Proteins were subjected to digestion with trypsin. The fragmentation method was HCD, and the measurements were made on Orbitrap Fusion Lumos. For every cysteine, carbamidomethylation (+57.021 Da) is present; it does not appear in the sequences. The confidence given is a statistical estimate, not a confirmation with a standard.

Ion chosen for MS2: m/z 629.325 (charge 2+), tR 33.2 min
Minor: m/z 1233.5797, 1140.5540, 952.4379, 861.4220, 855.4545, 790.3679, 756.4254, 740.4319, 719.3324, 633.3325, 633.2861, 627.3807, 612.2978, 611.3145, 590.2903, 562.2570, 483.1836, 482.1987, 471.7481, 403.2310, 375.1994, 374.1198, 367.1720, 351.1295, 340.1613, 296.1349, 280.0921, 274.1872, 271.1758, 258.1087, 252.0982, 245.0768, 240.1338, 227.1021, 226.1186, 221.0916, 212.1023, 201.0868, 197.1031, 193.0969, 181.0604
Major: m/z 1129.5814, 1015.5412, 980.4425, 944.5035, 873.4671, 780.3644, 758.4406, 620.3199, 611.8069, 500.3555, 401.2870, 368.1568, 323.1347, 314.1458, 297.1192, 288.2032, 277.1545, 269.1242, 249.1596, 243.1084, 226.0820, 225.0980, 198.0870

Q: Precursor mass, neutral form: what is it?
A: Subtract 1.00728 from the m/z and multiply the result by 2: 1256.635 Da.

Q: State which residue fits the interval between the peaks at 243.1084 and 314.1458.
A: The match is alanine (A): gap 71.0374, residue mass 71.0371.

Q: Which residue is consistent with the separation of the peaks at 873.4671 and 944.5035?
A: The gap comes to 71.0364. The residue that fits is alanine (A), residue mass 71.0371.

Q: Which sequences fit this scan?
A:
- QNAADEEVLLR, near certain, 99%

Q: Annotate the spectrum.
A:
225.0980  b2-H2O
226.0820  b2-NH3
243.1084  b2
245.0768  internal DE
258.1087  internal AAD
271.1758  y2-NH3
288.2032  y2
296.1349  b3-H2O
297.1192  b3-NH3
314.1458  b3
367.1720  b4-H2O
368.1568  b4-NH3
374.1198  internal DEE
401.2870  y3
482.1987  b5-H2O
483.1836  b5-NH3
500.3555  y4
620.3199  p-H2O^2
740.4319  y6-H2O
758.4406  y6
855.4545  y7-H2O
873.4671  y7
944.5035  y8
952.4379  b9-H2O
1015.5412  y9
1129.5814  y10
Likely also present: YGGPLYKEWAESQNNK, 3+, precursor 628.64. Ions: b2 221.0916, y3 375.1994, y5 590.2903, y6 719.3324, y7 790.3679, y10 1233.5797